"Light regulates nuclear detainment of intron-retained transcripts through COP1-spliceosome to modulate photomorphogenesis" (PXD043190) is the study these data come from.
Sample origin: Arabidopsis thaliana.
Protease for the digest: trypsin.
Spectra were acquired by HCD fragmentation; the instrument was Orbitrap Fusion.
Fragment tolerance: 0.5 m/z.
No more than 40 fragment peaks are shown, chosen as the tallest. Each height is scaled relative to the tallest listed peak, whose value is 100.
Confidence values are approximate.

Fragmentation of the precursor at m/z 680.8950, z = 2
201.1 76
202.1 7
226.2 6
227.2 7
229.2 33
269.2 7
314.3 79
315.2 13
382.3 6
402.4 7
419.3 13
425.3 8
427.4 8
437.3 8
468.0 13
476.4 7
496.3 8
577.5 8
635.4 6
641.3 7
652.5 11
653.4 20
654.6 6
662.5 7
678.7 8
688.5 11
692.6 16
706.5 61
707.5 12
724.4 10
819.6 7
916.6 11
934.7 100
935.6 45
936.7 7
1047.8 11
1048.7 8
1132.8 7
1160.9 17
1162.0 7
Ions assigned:
229.2: y(2) +PL
653.4: y(6)
724.4: y(7) +A
419.3: y(8)++ +I
934.7: y(9) +P
468.0: y(9)++
1047.8: y(10) +I
1160.9: y(11) +L
201.1: b(2) +TV
314.3: b(3) +L
427.4: b(4) +I
1132.8: b(11)
635.4: y(6)-H2O
819.6: y(8)-H2O
916.6: y(9)-H2O
496.3: a(5)
654.6: y(6) 13C
935.6: y(9) 13C
1048.7: y(10) 13C
1162.0: y(11) 13C
Leading candidate: TVLIPIAHGTEPL
Conf.: 99%
PTMs: none | Calculated mass: 1359.7762 Da | Explained intensity: 68% | Taxon: Arabidopsis thaliana | Order not fixed by the main ion series: T1-V2, H8-E11, P12-L13